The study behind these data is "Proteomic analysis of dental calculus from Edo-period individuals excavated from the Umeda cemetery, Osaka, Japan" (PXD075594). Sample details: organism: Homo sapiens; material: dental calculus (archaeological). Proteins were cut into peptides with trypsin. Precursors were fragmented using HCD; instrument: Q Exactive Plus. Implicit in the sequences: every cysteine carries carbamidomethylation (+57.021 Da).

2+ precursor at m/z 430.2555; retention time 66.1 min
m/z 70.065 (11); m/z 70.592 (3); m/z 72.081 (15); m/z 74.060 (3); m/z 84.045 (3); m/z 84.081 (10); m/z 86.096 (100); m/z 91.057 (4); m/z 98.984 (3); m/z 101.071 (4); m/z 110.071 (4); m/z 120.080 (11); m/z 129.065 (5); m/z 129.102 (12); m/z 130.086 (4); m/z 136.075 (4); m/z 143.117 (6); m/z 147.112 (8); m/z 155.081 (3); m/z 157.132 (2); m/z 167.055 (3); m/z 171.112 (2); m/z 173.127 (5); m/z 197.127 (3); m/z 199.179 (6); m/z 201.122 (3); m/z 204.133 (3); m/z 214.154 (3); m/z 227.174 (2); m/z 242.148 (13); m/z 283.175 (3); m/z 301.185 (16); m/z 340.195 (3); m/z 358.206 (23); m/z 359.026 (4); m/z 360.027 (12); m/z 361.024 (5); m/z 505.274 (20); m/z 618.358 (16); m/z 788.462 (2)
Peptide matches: {"AGILFGPGK": "confident"}
Modified residues: none
Monoisotopic mass: 858.4963 Da
Intensity explained: 79%
Cleavages seen: 8 of 8
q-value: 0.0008
Peak assignments: 70.065 immonium P, 84.081 immonium K-17, 86.096 immonium L/I, 101.071 a2, 120.080 immonium F, 129.065 b2, 129.102 y1-18, 130.086 y1-17, 143.117 int GI-28, 147.112 y1, 155.081 int GP, 171.112 int GI, 199.179 int IL-28, 204.133 y2, 214.154 a3, 227.174 int IL, 242.148 b3, 283.175 y3-18, 301.185 y3, 340.195 y4-18, 358.206 y4, 505.274 y5, 618.358 y6, 788.462 y8